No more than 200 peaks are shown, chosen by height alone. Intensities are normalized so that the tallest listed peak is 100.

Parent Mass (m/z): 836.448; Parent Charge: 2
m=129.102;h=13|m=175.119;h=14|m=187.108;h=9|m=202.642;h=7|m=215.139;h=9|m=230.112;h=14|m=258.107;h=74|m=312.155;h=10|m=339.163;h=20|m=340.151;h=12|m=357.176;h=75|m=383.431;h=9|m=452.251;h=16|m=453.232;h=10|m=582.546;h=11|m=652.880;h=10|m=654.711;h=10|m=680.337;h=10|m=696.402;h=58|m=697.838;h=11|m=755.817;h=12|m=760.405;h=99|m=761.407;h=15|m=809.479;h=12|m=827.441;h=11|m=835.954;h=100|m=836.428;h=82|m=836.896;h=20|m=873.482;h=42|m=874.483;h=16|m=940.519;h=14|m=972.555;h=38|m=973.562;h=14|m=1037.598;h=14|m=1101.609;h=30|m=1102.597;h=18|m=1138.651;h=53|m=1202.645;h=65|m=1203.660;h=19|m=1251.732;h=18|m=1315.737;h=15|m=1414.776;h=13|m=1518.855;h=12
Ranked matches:
1) QEVLTEVIPM(+15.99)LEVR: confident, 99%
Theoretical neutral mass: 1670.8913 Da; Intensity explained: 66%; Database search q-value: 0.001; Organism: Mus musculus; Observed mass: 1670.881 Da
What each peak is:
175.119	y1
215.139	internal LT
230.112	a2
258.107	b2
339.163	b3-H2O
340.151	b3-NH3
357.176	b3
452.251	b4-H2O
453.232	b4-NH3
696.402	y6-CH4SO
760.405	y6
761.407	y6 isotope
827.441	prec-H2O 2+
873.482	y7
874.483	y7 isotope
972.555	y8
973.562	y8 isotope
1037.598	y9-CH4SO
1101.609	y9
1138.651	y10-CH4SO
1202.645	y10
1251.732	y11-CH4SO
1315.737	y11
1414.776	y12

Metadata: Taxonomy: Mus musculus. Experimental condition: medium: heavy lysine (13C6-lysine) diet. The peptides result from digestion with trypsin. Instrument and fragmentation method: Q Exactive, HCD.